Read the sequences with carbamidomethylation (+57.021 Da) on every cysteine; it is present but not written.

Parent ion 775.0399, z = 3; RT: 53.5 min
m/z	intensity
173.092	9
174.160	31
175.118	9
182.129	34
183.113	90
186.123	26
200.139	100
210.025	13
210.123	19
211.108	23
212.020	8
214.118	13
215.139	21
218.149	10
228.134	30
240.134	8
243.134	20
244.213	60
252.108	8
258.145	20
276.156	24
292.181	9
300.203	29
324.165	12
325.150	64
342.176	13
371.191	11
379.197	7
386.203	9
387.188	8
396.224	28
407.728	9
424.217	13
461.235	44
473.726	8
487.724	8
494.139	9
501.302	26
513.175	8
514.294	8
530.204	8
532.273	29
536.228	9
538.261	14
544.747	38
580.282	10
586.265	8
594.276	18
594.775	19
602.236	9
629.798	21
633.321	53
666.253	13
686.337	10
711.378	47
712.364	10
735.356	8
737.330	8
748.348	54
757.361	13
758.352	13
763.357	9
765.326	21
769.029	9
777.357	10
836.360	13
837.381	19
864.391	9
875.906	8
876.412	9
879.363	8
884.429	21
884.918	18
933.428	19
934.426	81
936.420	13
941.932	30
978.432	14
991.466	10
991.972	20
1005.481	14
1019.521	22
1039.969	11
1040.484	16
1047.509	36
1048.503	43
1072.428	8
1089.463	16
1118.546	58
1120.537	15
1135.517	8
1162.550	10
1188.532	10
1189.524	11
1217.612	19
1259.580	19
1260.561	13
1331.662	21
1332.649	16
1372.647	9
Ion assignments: {"276.156": "y2", "461.235": "y4", "532.273": "y5", "633.321": "y6", "748.348": "y7", "934.426": "y8", "1047.509": "y9", "1118.546": "y10", "1217.612": "y11", "1331.662": "y12", "884.429": "y16++", "941.932": "y17++", "991.466": "y18++", "1048.503": "y19++", "228.134": "b2", "342.176": "b3", "258.145": "y2-H2O", "386.203": "y3-H2O", "387.188": "y3-NH3", "875.906": "y16-NH3++", "933.428": "y17-NH3++", "1039.969": "y19-NH3++", "210.123": "b2-H2O", "211.108": "b2-NH3", "324.165": "b3-H2O", "325.150": "b3-NH3", "424.217": "b4-NH3", "538.261": "b5-H2O", "837.381": "b8-H2O", "487.724": "b9-H2O++", "1089.463": "b10-NH3", "544.747": "b10-H2O++", "1188.532": "b11-NH3", "594.276": "b11-H2O++", "594.775": "b11-NH3++", "1259.580": "b12-NH3", "629.798": "b12-H2O++", "1372.647": "b13-NH3", "686.337": "b13-H2O++", "200.139": "a2", "769.029": "precursor-H2O+++", "173.092": "TA internal", "186.123": "VN-CO internal", "214.118": "VN internal", "252.108": "NH internal", "876.412": "y16-NH3++ isotope", "991.972": "y18++ isotope"}
Peptide call: QVNVDGQNHNVALWDTAGQEK (prob. 0.99)
Modifications: none
Theoretical neutral mass: 2322.0989 Da
Error: -0.4 ppm
Intensity explained: 58%
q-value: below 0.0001
Protein match: Rab family GTPase (EHI_128110, A0A8U0WQ17)
Location: 51-71
Organism: Entamoeba histolytica
Observed mass: 2322.098 Da

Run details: This one is from Entamoeba histolytica HM-1:IMSS. Proteolysis was carried out with trypsin. Data acquired on Orbitrap Fusion Lumos.